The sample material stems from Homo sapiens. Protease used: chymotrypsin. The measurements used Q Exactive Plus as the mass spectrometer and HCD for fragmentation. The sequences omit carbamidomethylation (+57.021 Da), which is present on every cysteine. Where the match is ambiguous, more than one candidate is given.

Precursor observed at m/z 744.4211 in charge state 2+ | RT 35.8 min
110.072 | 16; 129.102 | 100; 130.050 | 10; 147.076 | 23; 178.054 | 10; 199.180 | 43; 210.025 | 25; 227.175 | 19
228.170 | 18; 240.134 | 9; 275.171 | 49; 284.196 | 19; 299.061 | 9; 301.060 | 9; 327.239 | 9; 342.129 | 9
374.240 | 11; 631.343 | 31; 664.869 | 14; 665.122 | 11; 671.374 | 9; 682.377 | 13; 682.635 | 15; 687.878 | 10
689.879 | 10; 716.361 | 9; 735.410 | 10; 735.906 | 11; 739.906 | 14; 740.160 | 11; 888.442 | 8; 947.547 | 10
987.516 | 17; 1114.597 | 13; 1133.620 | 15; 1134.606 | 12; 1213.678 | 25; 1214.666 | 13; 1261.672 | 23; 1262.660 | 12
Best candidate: LLGAGESGKSTIVKQ [fairly confident, 90%]
Chemical formula: C64H114N18O22
Calculated monoisotopic mass: 1486.8355 Da
Mass error: -5.3 ppm
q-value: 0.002
Measured neutral mass: 1486.828 Da
Specificity: one end was not made by the enzyme
Order not fixed by the main ion series: G5-E6, S7-I12
Fragment matches:
  275.171 y2
  199.180 a2
  631.343 y13^2+
  1213.678 b13
  1261.672 y13
  147.076 y1
  284.196 b3
  227.175 b2
  228.170 VK internal
  1133.620 y11
  1114.597 b12
  374.240 y3
  735.906 precursor-17^2+
  130.050 y1-17
  947.547 y9
  735.410 precursor-18^2+
  687.878 y14^2+